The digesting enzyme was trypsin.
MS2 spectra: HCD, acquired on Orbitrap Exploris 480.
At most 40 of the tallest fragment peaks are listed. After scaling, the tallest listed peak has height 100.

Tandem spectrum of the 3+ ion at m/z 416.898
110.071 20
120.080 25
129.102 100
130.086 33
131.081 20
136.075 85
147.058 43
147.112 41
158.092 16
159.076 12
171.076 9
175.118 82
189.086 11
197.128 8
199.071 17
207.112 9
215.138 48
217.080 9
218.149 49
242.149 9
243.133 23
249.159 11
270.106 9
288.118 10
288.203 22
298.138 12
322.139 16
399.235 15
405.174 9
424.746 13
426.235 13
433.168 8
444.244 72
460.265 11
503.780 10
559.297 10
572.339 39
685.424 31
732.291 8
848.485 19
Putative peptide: IESAYIKPEAK
Match probability: 0.99
Molecular formula: C57H93N13O18; Monoisotopic mass: 1247.6762 Da; Intensity explained: 71%; Stretches of unproven order: I1-E2, P8-E9
Peak labels: 129.102: y1-H2O | 136.075: imm(Y) | 444.244: y4 | 218.149: y2 | 215.138: a2 | 147.112: y1 | 572.339: y5 | 130.086: y1-NH3 | 685.424: y6 | 243.133: b2 | 131.081: int. SA-CO | 848.485: y7 | 199.071: int. ES-H2O | 322.139: int. SAY | 426.235: y4-H2O | 424.746: y7++ | 159.076: int. SA | 298.138: int. PEA | 460.265: y8++ | 189.086: int. ES-CO | 288.118: int. ESA | 503.780: y9++ | 559.297: y10-H2O++ | 270.106: int. ESA-H2O | 217.080: int. ES